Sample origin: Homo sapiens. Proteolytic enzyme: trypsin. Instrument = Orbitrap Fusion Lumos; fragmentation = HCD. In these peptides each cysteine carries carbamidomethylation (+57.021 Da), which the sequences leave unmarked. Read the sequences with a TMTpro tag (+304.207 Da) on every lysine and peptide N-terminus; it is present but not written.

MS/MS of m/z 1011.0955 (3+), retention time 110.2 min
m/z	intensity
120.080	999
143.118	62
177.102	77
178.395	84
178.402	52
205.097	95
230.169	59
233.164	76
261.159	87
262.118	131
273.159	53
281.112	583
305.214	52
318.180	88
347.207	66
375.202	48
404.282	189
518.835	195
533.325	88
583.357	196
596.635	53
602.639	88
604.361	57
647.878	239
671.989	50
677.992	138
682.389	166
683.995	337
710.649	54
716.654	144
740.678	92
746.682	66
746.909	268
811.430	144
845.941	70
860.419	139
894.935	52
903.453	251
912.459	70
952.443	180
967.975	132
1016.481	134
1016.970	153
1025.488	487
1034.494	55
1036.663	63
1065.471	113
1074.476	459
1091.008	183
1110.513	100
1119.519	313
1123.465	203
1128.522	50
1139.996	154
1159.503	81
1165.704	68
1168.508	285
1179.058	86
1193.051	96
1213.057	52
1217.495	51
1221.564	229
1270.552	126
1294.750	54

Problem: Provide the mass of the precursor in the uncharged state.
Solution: 3030.265 Da, from (m/z − 1.00728) × 3.

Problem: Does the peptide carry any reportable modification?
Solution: Modified: yes (phosphorylation on S7 and phosphorylation on S10).

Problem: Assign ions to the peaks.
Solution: 120.080 is immonium F, 177.102 is GF-CO internal, 205.097 is GF internal, 233.164 is LF-CO internal, 261.159 is LF internal, 262.118 is GFG internal, 281.112 is y_2+, 305.214 is intact tag, 318.180 is FGL internal, 375.202 is GFGL internal, 404.282 is b_1+, 518.835 is b_4++, 533.325 is b_2+, 583.357 is b_5++, 604.361 is b_3+, 647.878 is b_6++, 682.389 is b_7-H3PO4++, 746.909 is b_8-H3PO4++, 811.430 is b_9-H3PO4++, 860.419 is b_9++, 894.935 is b_10-H3PO4++, 952.443 is b_11-H3PO4++, 1016.970 is b_12-H3PO4++, 1036.663 is b_4+, 1074.476 is b_13-H3PO4++, 1123.465 is b_13++, 1139.996 is b_14-H3PO4++, 1165.704 is b_5+, 1168.508 is b_15-H3PO4++, 1217.495 is b_15++, 1270.552 is b_17-H3PO4++, 1294.750 is b_6+

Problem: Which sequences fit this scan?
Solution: VEAKEES[+79.9663]EES[+79.9663]DEDMGFGLFD
P(correct): 0.99

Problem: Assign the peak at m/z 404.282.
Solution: That's b_1+ at m/z 404.282, in other words the first residue (V), charge 1+.

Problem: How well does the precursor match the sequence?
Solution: Calc. m/z 1011.0949, error +0.6 ppm.